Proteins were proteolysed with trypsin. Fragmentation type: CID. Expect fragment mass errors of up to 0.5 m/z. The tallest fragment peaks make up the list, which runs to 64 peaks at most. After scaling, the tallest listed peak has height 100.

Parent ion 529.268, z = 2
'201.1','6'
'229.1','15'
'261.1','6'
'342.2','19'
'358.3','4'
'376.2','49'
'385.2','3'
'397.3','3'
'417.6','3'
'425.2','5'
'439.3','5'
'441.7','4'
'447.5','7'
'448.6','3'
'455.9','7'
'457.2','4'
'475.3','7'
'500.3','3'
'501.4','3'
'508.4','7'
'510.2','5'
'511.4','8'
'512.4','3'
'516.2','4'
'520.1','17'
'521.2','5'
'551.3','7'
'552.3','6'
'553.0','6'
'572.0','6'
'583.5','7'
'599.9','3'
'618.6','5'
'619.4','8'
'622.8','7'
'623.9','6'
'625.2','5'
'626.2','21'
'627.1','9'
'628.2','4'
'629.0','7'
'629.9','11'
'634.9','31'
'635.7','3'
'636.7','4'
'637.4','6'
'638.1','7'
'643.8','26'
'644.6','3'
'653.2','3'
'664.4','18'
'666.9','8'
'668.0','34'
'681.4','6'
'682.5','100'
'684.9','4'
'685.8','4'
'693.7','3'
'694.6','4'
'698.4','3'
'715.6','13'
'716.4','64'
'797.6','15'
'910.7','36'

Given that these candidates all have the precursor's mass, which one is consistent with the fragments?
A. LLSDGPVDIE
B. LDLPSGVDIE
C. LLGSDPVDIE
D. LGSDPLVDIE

Best fit: B
For the b and y ions, the match counts are 9 for A, 12 for B, 8 for C and 8 for D.

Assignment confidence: 0.99
Assignments: [(261.1, "y2"), (376.2, "y3"), (475.3, "y4"), (619.4, "y6"), (716.4, "y7"), (229.1, "b2"), (342.2, "b3"), (439.3, "b4"), (583.5, "b6"), (682.5, "b7"), (797.6, "b8"), (910.7, "b9"), (358.3, "y3-H2O"), (698.4, "y7-H2O"), (508.4, "b5-H2O"), (664.4, "b7-H2O"), (520.1, "p-H2O++")]